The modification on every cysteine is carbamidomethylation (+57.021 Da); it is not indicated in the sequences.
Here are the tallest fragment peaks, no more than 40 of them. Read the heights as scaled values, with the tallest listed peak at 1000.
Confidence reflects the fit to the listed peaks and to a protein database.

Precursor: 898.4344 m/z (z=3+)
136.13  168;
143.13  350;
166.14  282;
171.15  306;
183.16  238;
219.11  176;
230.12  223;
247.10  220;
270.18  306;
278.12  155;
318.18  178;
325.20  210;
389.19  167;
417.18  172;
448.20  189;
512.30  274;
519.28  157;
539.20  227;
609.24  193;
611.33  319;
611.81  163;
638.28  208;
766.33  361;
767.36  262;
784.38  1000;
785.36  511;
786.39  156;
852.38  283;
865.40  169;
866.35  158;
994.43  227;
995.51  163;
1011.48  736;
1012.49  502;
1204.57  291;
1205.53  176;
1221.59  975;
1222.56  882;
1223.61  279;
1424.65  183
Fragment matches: 512.30 (y4), 784.38 (y7), 1011.48 (y9), 1221.59 (y11), 611.33 (y11 2+), 171.15 (b2), 270.18 (b3), 417.18 (b4), 609.24 (y5-NH3), 994.43 (y9-NH3), 143.13 (a2), 389.19 (a4), 136.13 (imm. Y), 995.51 (y9-NH3 isotope), 1012.49 (y9 isotope), 1222.56 (y11 isotope)
First choice: GIVM(+15.99)ATQFYNESDPINLGTNHEVK, probability 90%
Elemental formula: C117H181N31O40S
Calculated monoisotopic mass: 2692.2803 Da
Mass error: +0.4 ppm
Explained intensity: 55%
Cleavages seen: 7 of 23
Taxon: Trichodesmium erythraeum
Order not fixed by the main ion series: G1-I2, A5-D13, P14-I15, N16-L17, G18-N20, H21-K24

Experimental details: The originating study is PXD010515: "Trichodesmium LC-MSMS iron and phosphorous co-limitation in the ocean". Species sampled: Trichodesmium erythraeum IMS101. Conditions of this sample: strain: IMS101. Proteins were digested with trypsin. For these measurements the instrument was Orbitrap Fusion. MS2 resolution: low (0.5 m/z tolerance).